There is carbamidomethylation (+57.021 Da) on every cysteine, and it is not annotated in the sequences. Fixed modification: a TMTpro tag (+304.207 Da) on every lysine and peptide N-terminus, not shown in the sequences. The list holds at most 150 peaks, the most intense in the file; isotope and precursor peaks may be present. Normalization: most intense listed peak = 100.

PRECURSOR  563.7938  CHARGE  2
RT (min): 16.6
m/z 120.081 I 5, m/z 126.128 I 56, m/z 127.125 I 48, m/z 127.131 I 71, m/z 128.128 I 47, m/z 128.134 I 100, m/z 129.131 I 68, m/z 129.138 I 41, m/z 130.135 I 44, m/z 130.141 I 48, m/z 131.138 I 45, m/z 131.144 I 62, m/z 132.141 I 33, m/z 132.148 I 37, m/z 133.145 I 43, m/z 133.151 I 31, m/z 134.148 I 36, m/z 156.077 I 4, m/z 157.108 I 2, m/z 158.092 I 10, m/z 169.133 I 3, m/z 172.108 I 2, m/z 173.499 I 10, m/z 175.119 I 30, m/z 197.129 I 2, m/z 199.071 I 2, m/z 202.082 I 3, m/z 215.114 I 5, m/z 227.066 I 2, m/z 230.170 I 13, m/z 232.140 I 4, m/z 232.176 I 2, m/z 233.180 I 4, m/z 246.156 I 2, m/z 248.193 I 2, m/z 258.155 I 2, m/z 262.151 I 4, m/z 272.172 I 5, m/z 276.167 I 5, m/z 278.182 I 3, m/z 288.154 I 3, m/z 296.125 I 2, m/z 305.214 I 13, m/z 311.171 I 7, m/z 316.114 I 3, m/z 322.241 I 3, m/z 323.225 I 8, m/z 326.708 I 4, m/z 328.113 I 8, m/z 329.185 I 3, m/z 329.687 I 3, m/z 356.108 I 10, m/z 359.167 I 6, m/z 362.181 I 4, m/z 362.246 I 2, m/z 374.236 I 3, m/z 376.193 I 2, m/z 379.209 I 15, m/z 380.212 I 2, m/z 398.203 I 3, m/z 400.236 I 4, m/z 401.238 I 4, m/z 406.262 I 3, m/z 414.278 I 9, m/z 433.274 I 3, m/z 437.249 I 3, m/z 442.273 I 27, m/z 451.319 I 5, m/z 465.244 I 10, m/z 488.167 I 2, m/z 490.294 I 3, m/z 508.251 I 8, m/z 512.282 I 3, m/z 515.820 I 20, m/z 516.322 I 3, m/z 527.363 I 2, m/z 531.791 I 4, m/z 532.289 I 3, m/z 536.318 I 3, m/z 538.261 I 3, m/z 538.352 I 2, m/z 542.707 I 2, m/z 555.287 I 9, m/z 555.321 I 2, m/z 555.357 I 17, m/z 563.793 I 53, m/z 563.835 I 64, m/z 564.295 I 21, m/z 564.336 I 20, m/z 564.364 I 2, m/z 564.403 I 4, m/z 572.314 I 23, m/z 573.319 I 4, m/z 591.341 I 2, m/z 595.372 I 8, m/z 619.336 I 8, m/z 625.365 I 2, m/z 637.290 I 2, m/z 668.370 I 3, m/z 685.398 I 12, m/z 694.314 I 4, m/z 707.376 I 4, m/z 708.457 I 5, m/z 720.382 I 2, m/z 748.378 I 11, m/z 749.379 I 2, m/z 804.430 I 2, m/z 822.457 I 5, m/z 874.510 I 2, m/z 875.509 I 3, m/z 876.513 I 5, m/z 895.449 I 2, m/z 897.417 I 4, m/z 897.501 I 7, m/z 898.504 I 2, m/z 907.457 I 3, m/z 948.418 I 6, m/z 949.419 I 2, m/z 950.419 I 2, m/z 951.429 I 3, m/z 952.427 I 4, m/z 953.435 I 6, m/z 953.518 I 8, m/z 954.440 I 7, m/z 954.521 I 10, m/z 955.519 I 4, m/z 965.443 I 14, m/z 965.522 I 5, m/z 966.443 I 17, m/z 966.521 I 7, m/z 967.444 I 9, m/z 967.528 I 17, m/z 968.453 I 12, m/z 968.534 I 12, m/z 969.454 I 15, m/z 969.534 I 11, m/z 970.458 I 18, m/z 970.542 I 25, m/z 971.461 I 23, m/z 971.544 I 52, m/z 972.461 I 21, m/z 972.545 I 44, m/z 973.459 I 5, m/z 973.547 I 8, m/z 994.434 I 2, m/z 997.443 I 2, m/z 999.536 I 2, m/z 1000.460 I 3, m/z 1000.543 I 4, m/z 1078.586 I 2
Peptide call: QGEEFGR (0.99)
Mods: only the fixed ones
Chemical formula: C42[13C]7H76N12[15N]2O16
Precursor error: -0.8 ppm
Order taken from the database: none
Peak assignments: 120.081 immonium F, 126.128 reporter ion, 127.125 reporter ion, 127.131 reporter ion, 128.128 reporter ion, 128.134 reporter ion, 129.131 reporter ion, 129.138 reporter ion, 130.135 reporter ion, 130.141 reporter ion, 131.138 reporter ion, 131.144 reporter ion, 132.141 reporter ion, 132.148 reporter ion, 133.145 reporter ion, 133.151 reporter ion, 134.148 reporter ion, 157.108 y1-H2O, 158.092 y1-NH3, 175.119 y1, 215.114 y2-NH3, 232.140 y2, 305.214 tag ion, 362.181 y3-NH3, 379.209 y3, 380.212 y3 M+1, 433.274 b1, 490.294 b2, 508.251 y4, 563.793 prec(2+), 564.295 prec(2+) M+1, 591.341 a3, 619.336 b3, 637.290 y5, 694.314 y6, 720.382 a4, 748.378 b4, 749.379 b4 M+1, 895.449 b5

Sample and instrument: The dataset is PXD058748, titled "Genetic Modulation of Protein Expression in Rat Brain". Source species: Rattus norvegicus. Sample details: material: whole brain. The protease here was trypsin. Spectra were recorded on Orbitrap Fusion using HCD fragmentation.